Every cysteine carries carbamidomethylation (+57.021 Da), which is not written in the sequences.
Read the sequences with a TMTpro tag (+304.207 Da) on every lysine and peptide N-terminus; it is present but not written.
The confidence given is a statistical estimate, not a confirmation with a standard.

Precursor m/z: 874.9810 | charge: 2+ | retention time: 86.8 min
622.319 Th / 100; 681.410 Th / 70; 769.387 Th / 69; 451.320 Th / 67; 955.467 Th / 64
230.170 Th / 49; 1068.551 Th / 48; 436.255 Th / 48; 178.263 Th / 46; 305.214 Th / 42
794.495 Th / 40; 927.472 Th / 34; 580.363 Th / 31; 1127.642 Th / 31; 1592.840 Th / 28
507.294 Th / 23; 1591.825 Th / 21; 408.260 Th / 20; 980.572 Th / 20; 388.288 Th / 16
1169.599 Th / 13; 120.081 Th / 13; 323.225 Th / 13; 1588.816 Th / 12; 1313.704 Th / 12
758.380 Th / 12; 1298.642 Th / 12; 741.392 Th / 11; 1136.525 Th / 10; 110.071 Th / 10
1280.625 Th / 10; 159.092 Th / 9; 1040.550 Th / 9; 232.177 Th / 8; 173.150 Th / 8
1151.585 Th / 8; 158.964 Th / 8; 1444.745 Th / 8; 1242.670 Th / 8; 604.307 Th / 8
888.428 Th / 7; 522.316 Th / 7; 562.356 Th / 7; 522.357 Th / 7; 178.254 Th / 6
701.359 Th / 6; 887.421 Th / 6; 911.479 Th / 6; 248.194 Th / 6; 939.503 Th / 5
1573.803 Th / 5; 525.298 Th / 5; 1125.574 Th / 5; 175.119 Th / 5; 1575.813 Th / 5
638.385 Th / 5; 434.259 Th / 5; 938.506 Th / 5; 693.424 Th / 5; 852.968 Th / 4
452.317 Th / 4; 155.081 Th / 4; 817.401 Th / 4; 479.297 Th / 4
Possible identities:
1. MADFWLTEK	confident
PTMs: only the fixed ones | Theoretical neutral mass: 1747.9464 Da | Error: +0.6 ppm | Matched intensity: 69% | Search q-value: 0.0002 | Source protein: Large ribosomal subunit protein bL17m (Mrpl17, Q9D8P4) | Location: 75-83 | Organism: Mus musculus
Peak identities:
622.319 Th / 100 [b3]; 681.410 Th / 70 [y3]; 769.387 Th / 69 [b4]; 451.320 Th / 67 [y1]; 955.467 Th / 64 [b5]
230.170 Th / 49 [?]; 1068.551 Th / 48 [b6]; 436.255 Th / 48 [b1]; 178.263 Th / 46 [?]; 305.214 Th / 42 [whole tag]
794.495 Th / 40 [y4]; 927.472 Th / 34 [a5]; 580.363 Th / 31 [y2]; 1127.642 Th / 31 [y6]; 1592.840 Th / 28 [?]
507.294 Th / 23 [b2]; 1591.825 Th / 21 [?]; 408.260 Th / 20 [a1]; 980.572 Th / 20 [y5]; 388.288 Th / 16 [?]
1169.599 Th / 13 [b7]; 120.081 Th / 13 [immonium F]; 323.225 Th / 13 [?]; 1588.816 Th / 12 [?]; 1313.704 Th / 12 [y8]
758.380 Th / 12 [?]; 1298.642 Th / 12 [b8]; 741.392 Th / 11 [a4]; 1136.525 Th / 10 [?]; 110.071 Th / 10 [?]
1280.625 Th / 10 [b8-H2O]; 159.092 Th / 9 [immonium W]; 1040.550 Th / 9 [a6]; 232.177 Th / 8 [?]; 173.150 Th / 8 [?]
1151.585 Th / 8 [b7-H2O]; 158.964 Th / 8 [?]; 1444.745 Th / 8 [?]; 1242.670 Th / 8 [y7]; 604.307 Th / 8 [b3-H2O]
888.428 Th / 7 [?]; 522.316 Th / 7 [?]; 562.356 Th / 7 [y2-H2O]; 522.357 Th / 7 [?]; 178.254 Th / 6 [?]
701.359 Th / 6 [?]; 887.421 Th / 6 [?]; 911.479 Th / 6 [?]; 248.194 Th / 6 [?]; 939.503 Th / 5 [?]
1573.803 Th / 5 [?]; 525.298 Th / 5 [?]; 1125.574 Th / 5 [?]; 175.119 Th / 5 [?]; 1575.813 Th / 5 [?]
638.385 Th / 5 [?]; 434.259 Th / 5 [?]; 938.506 Th / 5 [?]; 693.424 Th / 5 [?]; 852.968 Th / 4 [?]
452.317 Th / 4 [?]; 155.081 Th / 4 [?]; 817.401 Th / 4 [?]; 479.297 Th / 4 [a2]

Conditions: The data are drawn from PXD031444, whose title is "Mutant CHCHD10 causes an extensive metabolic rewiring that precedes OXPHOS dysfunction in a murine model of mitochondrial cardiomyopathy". The biological source of the sample is Mus musculus. Sample details: material: heart. The digest was prepared with trypsin. For these measurements the instrument was Orbitrap Fusion Lumos and fragmentation was done by HCD.